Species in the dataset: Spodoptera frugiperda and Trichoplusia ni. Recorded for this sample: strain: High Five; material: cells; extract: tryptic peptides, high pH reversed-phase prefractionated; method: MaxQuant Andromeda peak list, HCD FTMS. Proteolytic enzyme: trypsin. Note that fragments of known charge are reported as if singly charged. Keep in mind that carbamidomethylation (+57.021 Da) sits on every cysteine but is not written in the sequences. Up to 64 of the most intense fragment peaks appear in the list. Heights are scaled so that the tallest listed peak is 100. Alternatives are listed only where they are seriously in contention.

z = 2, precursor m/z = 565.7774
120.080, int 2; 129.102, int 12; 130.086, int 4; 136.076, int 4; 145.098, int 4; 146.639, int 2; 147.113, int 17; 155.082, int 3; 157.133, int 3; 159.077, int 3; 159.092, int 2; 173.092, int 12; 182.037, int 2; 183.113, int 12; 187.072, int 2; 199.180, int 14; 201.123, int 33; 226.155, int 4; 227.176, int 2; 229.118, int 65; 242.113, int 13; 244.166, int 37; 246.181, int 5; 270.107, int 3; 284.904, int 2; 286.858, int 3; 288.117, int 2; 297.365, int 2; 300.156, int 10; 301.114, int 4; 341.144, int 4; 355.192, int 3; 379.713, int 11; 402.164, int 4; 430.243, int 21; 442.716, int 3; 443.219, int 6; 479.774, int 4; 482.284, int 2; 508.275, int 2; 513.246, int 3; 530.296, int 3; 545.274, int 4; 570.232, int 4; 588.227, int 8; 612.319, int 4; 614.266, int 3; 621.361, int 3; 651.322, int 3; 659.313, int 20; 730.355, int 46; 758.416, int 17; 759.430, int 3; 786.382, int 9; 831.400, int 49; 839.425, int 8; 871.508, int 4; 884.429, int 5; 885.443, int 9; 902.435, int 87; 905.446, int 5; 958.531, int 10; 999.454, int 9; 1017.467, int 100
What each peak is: 129.102 = y1-H2O | 130.086 = y1-NH3 | 145.098 = internal AT-CO | 147.113 = y1 | 155.082 = internal AT-H2O | 159.077 = internal DA-CO | 159.092 = imm. W | 173.092 = internal AT | 187.072 = internal DA | 201.123 = a2 | 226.155 = y2-H2O | 229.118 = b2 | 244.166 = y2 | 270.107 = internal DAT-H2O | 288.117 = internal DAT | 300.156 = b3 | 301.114 = internal AND | 402.164 = internal TAND | 430.243 = y3 | 442.716 = y8-H2O(2+) | 545.274 = y4 | 659.313 = y5 | 730.355 = y6 | 831.400 = y7 | 884.429 = y8-H2O | 902.435 = y8 | 999.454 = y9-H2O | 1017.467 = y9
Proposed sequence: IDATANDWPK
Chance of being right: 99%
Modified residues: none | Calculated monoisotopic mass: 1129.5404 Da | Cleavages seen: 9 of 9 | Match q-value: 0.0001 | Measured neutral mass: 1129.540 Da | Order taken from the database: none